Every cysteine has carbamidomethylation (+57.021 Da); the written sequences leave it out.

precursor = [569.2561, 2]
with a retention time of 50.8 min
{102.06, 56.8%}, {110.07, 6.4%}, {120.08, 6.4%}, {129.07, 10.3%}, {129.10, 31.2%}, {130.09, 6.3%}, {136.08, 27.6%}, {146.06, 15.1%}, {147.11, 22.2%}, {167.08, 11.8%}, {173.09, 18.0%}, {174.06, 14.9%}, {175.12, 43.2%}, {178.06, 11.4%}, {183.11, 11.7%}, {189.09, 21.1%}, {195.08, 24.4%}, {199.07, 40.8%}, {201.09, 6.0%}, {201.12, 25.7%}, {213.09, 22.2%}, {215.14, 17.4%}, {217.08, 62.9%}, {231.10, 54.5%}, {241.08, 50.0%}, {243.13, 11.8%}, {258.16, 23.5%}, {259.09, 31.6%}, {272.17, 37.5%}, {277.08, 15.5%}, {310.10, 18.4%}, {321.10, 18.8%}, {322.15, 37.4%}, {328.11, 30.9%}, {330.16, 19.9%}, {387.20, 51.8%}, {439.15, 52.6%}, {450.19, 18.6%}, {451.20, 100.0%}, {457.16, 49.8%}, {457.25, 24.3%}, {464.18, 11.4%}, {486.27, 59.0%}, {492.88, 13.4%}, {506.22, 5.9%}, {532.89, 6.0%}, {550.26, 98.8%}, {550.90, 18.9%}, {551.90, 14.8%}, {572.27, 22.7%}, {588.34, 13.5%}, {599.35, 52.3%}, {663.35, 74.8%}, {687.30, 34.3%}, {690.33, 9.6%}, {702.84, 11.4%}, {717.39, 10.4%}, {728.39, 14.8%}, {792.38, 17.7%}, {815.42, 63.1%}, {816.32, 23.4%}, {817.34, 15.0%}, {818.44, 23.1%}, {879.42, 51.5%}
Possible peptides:
1) EESELVEM[+15.9949]R [0.99]
PTMs: oxidation on M8
Molecular formula: C45H76N12O20S
Mass error: -3.8 ppm
Bond coverage: 7 of 8
From protein: Fucose-1-phosphate guanylyltransferase (FPGT, O14772)
Residues: 339-347
Taxon: Homo sapiens
Order taken from the database: none
Peak identities:
102.06	a1
175.12	y1
231.10	a2
241.08	b2-18
258.16	y2-64
259.09	b2
322.15	y2
328.11	b3-18
330.16	int SEL
387.20	y3-64
451.20	y3
457.16	b4-18
486.27	y4-64
550.26	y4
599.35	y5-64
663.35	y5
728.39	y6-64
792.38	y6
815.42	y7-64
879.42	y7

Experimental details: Sample origin: Homo sapiens. Protease for the digest: trypsin. Method used for fragmentation: HCD.